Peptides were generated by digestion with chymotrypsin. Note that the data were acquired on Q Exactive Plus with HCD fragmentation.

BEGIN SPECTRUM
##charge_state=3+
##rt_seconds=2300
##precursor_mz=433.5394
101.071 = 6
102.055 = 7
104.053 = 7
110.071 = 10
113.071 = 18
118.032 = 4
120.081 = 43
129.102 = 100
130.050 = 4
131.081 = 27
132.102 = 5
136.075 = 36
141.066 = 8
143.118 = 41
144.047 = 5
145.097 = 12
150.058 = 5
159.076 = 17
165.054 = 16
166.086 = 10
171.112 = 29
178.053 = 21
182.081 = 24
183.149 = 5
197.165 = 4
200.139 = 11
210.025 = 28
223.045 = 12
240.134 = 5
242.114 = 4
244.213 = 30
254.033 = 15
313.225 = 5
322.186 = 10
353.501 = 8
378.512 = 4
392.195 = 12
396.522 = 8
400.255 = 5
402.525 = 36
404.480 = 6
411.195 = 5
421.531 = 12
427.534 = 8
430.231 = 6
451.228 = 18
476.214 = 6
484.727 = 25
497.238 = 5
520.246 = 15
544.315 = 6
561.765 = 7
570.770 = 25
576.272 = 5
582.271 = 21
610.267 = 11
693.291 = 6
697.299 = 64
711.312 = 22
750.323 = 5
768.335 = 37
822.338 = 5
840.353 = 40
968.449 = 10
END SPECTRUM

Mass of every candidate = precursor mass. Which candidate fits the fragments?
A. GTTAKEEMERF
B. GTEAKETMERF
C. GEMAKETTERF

GTTAKEEMERF, choice A. The number of matched b and y ions is 11 for A, 6 for B and 3 for C.

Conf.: secure, 99%
Interpreted peaks: 120.08 (Imm-F) | 840.35 (y6) | 131.08 (a2) | 570.77 (y9 2+) | 484.73 (y7 2+) | 711.31 (y5) | 582.27 (y4) | 451.23 (y3) | 159.08 (b2) | 520.25 (y8 2+) | 166.09 (y1) | 968.45 (y7) | 322.19 (y2) | 141.07 (b2-H2O) | 427.53 (precursor-H2O 3+) | 104.05 (Imm-M) | 102.06 (Imm-E) | 561.77 (y9-H2O 2+) | 476.21 (y7-NH3 2+) | 430.23 (internal-TAKE) | 822.34 (y6-H2O) | 242.11 (b3-H2O)